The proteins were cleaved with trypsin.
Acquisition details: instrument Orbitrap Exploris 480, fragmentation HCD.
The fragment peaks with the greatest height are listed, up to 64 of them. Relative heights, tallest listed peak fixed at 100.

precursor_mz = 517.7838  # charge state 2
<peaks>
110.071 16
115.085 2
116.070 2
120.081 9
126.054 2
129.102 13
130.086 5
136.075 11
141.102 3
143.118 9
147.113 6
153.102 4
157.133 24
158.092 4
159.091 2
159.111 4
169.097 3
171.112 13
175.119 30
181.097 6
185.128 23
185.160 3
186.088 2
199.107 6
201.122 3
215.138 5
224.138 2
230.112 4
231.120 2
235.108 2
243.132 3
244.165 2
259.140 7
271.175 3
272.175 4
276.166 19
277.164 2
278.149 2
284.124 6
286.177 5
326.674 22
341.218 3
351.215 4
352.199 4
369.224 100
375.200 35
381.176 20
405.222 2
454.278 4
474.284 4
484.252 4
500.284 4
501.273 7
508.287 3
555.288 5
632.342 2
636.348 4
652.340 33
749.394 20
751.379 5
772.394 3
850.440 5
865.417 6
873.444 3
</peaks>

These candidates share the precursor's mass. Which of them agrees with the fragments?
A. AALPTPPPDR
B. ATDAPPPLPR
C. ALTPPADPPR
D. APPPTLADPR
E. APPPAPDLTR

Final answer: C, ALTPPADPPR.

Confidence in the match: firm
Peaks accounted for: 141.102 int. PA-CO, 157.133 a2, 158.092 y1-NH3, 169.097 int. PA, 171.112 int. TP-CO, 175.119 y1, 181.097 int. TP-H2O, 185.128 b2, 199.107 int. TP, 215.138 int. LT, 272.175 y2, 278.149 y5++, 284.124 int. PAD, 286.177 b3, 326.674 y6++, 351.215 y3-H2O, 352.199 y3-NH3, 369.224 y3, 375.200 y7++, 381.176 int. PPAD, 484.252 y4, 555.288 y5, 652.340 y6, 749.394 y7, 850.440 y8